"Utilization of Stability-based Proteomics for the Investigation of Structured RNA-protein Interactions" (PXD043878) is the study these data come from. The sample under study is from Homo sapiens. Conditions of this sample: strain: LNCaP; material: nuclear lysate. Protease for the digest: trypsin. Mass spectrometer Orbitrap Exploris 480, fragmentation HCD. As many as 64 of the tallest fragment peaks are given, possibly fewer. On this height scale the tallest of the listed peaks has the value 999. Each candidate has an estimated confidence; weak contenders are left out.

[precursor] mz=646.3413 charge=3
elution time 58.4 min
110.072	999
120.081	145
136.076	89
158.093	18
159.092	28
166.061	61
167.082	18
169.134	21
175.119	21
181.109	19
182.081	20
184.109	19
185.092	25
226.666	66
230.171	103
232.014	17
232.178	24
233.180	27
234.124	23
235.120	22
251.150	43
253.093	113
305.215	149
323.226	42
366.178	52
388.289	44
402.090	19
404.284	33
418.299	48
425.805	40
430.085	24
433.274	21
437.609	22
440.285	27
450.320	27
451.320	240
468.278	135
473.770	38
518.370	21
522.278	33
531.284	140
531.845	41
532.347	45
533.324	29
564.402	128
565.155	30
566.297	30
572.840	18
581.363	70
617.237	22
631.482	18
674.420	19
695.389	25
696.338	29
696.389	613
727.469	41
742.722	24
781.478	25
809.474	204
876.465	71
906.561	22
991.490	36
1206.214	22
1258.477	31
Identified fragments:
110.072 H immonium
136.076 Y immonium
251.150 int. LH
253.093 int. HD
305.215 cleaved tag
366.178 int. DLH
402.090 int. HDC(mmts)
440.285 a1
451.320 y1
468.278 b1
473.770 b5(2+)
522.278 b6-18(2+)
531.284 b6(2+)
564.402 y2
565.155 int. HDC(mmts)Y
581.363 b2
696.389 b3
727.469 y3
781.478 a4
809.474 b4
876.465 y4
991.490 y5
Peptide call: (tmtpro)-YLDLHDC(mmts)YLK(tmtpro)
Match confidence: 99%
Mass error: -3.2 ppm; Explained intensity: 71%; Measured neutral mass: 1936.002 Da